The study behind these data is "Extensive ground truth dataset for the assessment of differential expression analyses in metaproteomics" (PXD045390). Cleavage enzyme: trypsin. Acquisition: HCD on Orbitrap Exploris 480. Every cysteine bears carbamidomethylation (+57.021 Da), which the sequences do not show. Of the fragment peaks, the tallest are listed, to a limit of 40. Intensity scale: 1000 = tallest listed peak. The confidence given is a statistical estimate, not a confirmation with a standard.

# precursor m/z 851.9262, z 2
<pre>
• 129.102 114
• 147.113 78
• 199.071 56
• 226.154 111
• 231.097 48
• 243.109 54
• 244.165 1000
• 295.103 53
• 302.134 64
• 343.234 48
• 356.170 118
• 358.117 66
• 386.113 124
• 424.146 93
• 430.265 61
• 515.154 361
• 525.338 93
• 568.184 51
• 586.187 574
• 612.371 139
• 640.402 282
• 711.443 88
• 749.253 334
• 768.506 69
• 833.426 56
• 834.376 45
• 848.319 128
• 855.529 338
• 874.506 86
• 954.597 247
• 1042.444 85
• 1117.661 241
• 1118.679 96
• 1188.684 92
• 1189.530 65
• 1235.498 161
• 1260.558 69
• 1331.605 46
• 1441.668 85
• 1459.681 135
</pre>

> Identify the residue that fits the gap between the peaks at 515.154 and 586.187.
With a residue mass of 71.037, alanine (A) matches the gap of 71.033.

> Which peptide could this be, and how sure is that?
{"(-17.03)-QGGCEAYVSKPISVPK": "99%"}

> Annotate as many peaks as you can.
129.102 [y1-H2O], 147.113 [y1], 226.154 [y2-H2O], 244.165 [y2], 343.234 [y3], 358.117 [a4], 386.113 [b4], 430.265 [y4], 515.154 [b5], 525.338 [y5-H2O], 568.184 [b6-H2O], 586.187 [b6], 640.402 [y6], 749.253 [b7], 768.506 [y7], 848.319 [b8], 855.529 [y8], 954.597 [y9], 1117.661 [y10], 1188.684 [y11], 1441.668 [b14-H2O], 1459.681 [b14]

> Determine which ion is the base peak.
m/z 244.165: y2, the last 2 residues (PK), charge 1+.